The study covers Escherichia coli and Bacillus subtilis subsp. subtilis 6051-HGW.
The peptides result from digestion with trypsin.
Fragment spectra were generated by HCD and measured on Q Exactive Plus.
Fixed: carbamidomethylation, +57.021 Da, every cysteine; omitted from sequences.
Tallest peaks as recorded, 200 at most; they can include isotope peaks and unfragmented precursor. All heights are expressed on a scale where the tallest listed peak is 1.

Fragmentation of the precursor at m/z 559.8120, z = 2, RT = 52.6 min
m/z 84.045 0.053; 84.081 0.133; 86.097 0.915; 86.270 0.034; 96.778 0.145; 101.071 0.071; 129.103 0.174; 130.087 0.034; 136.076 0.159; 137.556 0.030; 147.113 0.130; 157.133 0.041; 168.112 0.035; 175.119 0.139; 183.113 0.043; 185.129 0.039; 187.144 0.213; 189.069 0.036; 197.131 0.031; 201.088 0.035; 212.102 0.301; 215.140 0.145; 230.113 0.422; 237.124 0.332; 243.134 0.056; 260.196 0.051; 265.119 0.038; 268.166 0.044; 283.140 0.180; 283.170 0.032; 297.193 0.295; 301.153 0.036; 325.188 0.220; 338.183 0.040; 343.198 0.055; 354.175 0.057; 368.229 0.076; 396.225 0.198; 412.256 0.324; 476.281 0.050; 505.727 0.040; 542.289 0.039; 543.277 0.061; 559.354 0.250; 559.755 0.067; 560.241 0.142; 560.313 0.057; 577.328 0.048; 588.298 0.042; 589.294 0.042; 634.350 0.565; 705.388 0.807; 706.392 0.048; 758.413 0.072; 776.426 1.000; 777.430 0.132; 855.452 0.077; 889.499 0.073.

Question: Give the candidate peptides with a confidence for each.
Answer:
#1 GATIAAGTTVTR - 99%

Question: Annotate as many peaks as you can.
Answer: 175.119 is y1 | 476.281 is y4 | 577.328 is y5 | 634.350 is y6 | 705.388 is y7 | 776.426 is y8 | 889.499 is y9 | 230.113 is b3 | 343.198 is b4 | 542.289 is b7 | 758.413 is y8-18 | 212.102 is b3-18 | 325.188 is b4-18 | 396.225 is b5-18 | 101.071 is a2 | 157.133 is IA-28 internal | 185.129 is IA internal | 187.144 is TI-28 internal | 215.140 is TI internal | 86.097 is L/I immonium | 706.392 is y7 M+1 | 777.430 is y8 M+1

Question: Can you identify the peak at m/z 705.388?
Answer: m/z 705.388 is y7: the last 7 residues (AGTTVTR), charge 1+.

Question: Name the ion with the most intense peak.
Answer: m/z 776.426 = y8; the last 8 residues (AAGTTVTR), charge 1+.

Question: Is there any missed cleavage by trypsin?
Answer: No site was missed.

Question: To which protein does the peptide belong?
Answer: Bifunctional protein GlmU (glmU, P0ACC8, Escherichia coli), residues 418 to 429.